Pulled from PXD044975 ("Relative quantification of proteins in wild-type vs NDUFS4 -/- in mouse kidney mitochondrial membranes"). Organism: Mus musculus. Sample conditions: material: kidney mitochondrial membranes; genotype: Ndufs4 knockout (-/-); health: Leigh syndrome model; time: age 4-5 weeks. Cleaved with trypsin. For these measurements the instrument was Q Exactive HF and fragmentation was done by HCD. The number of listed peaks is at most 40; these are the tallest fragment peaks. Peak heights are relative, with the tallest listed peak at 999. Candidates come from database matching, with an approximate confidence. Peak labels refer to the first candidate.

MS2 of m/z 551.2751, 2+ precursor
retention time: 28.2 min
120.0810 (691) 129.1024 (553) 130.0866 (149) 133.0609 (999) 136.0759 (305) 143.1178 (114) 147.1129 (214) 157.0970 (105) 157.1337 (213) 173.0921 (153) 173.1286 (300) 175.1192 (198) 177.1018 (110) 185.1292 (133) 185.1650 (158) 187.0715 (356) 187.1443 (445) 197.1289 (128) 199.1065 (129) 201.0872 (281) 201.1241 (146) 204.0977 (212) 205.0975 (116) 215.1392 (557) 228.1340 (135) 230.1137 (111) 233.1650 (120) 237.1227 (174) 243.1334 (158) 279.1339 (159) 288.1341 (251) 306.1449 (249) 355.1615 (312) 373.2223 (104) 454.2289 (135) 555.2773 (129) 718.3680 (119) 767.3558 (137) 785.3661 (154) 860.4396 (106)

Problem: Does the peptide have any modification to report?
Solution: None.

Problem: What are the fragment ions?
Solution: 133.0609 is y1 +N; 204.0977 is y2 +A; 199.1065 is b2 +TP; 555.2773 is b5 +EQV; 785.3661 is b7 +TE; 187.0715 is y2-NH3; 767.3558 is b7-H2O; 355.1615 is int. PEQ; 454.2289 is int. PEQV

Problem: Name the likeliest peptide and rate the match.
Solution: TPEQVTEIAN
Reliability: confident
Close rivals: none

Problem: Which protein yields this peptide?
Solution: Mitochondrial import inner membrane translocase subunit TIM50 (Timm50, Q9D880), residues 33 to 42.